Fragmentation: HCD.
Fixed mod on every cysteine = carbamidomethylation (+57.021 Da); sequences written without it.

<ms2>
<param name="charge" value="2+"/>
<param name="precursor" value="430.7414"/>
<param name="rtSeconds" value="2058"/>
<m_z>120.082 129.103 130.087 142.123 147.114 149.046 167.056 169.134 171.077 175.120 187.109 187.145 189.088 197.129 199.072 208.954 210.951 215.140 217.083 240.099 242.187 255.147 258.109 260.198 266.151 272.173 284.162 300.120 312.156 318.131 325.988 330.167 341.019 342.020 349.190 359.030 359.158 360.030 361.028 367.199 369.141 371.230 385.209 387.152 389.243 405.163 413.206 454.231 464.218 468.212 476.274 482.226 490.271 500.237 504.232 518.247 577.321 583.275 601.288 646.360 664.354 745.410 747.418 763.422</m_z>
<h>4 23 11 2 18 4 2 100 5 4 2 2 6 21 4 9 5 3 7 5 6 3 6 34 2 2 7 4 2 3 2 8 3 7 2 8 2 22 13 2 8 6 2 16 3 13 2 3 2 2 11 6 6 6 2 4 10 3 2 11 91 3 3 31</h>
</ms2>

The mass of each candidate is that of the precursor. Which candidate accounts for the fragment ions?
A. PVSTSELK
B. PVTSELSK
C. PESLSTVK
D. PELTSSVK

The answer is A.

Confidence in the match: confident, 99%
Identified fragments: 147.114 is y1 +K; 260.198 is y2 +L; 389.243 is y3 +E; 476.274 is y4 +S; 577.321 is y5 +T; 664.354 is y6 +S; 763.422 is y7 +V; 197.129 is b2 +PV; 284.162 is b3 +S; 385.209 is b4 +T; 601.288 is b6 +SE; 129.103 is y1-H2O; 130.087 is y1-NH3; 242.187 is y2-H2O; 371.230 is y3-H2O; 745.410 is y7-H2O; 266.151 is b3-H2O; 367.199 is b4-H2O; 454.231 is b5-H2O; 583.275 is b6-H2O; 169.134 is a2; 171.077 is int ST-H2O; 187.109 is int VS; 189.088 is int ST; 199.072 is int SE-H2O; 217.083 is int SE; 300.120 is int TSE-H2O; 312.156 is int SEL-H2O; 318.131 is int TSE; 330.167 is int SEL; 405.163 is int STSE